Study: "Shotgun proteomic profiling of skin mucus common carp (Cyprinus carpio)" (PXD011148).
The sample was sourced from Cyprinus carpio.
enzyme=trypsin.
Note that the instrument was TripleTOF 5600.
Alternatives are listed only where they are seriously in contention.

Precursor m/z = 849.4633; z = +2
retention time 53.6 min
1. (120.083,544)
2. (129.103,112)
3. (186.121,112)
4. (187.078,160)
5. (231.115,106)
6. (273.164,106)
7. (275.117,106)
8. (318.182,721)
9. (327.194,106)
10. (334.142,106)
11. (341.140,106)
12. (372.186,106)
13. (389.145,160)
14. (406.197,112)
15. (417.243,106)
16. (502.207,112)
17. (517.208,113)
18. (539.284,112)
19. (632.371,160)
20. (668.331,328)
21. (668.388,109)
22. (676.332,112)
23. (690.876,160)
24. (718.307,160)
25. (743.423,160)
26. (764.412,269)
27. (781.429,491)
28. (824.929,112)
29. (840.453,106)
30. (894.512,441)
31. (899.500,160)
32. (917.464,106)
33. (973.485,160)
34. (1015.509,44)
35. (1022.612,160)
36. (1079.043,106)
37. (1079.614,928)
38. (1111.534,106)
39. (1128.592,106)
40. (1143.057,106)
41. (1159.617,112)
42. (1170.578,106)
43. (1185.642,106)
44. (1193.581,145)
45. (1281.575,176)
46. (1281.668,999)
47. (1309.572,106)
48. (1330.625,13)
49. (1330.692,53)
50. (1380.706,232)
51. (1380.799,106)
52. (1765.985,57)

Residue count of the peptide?
It has 16 residues.

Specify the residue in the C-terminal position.
Residue: arginine (R).

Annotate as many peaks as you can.
120.083 is immonium F; 318.182 is b_3; 417.243 is b_4; 668.331 is y_6; 676.332 is b_7; 690.876 is y_13^2+; 764.412 is y_14^2+; 781.429 is y_7; 840.453 is precursor-H2O^2+; 894.512 is y_8; 899.500 is b_9-H2O; 1022.612 is y_9; 1079.614 is y_10; 1281.668 is y_12

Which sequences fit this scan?
AVFVSDGKILTTGFSR [high]

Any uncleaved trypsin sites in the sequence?
1 missed, following K8.

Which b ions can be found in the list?
b3, b4 and b7.

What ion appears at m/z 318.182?
Identity of m/z 318.182: b_3 - the first 3 residues (AVF), charge 1+.